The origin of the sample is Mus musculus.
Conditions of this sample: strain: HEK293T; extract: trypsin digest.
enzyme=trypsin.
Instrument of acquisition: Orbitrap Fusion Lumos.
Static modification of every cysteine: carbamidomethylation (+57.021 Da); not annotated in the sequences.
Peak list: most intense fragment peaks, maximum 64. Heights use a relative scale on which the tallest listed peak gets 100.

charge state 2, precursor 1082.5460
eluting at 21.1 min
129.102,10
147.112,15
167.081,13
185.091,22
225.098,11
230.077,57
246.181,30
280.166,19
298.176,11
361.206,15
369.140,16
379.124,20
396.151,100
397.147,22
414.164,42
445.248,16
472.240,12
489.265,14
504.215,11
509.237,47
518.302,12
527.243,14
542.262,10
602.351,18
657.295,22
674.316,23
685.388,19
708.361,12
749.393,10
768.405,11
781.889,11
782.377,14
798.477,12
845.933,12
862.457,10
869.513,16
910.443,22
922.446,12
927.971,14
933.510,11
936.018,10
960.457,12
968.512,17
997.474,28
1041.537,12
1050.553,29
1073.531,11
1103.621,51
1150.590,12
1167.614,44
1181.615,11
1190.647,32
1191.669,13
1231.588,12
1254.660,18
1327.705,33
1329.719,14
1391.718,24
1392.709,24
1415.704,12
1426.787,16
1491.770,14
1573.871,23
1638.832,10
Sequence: DNPSIFVHSPHALM[Oxidation]LQDVK (firm)
Chemical formula: C96H150N26O29S; Theoretical neutral mass: 2163.0783 Da; Precursor error: -0.4 ppm; Intensity explained: 76%; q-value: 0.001; Protein match: Lipopolysaccharide-responsive and beige-like anchor protein (Lrba, Q9ESE1); Species: Mus musculus; Order taken from the database: D1-N2, P3-S4, P10-H11
Ion assignments: b4-H2O = 396.151, b2 = 230.077, y10-CH4SO = 1103.621, b5-H2O = 509.237, y10 = 1167.614, b4 = 414.164, y12-CH4SO = 1327.705, y11-CH4SO = 1190.647, y2 = 246.181, p-CH4SO++ = 1050.553, b9 = 997.474, y12 = 1391.718, b6 = 674.316, PS internal = 185.091, b8 = 910.443, b6-NH3 = 657.295, y6-CH4SO = 685.388, PSI-H2O internal = 280.166, y11 = 1254.660, y5 = 602.351, PSIF internal = 445.248, y8-CH4SO = 869.513, y13-CH4SO = 1426.787, y1 = 147.112, y3 = 361.206, b5 = 527.243, y4 = 489.265, PS-H2O internal = 167.081, b11 = 1231.588, b13 = 1415.704, b13++ = 708.361, y4-NH3 = 472.240, y7-CH4SO = 798.477, y10-NH3 = 1150.590, p-H2O++ = 1073.531, M[Oxidation]LQD internal = 504.215, y8 = 933.510, HS internal = 225.098, b14++ = 781.889, PSI internal = 298.176, y7 = 862.457, y6 = 749.393, y1-H2O = 129.102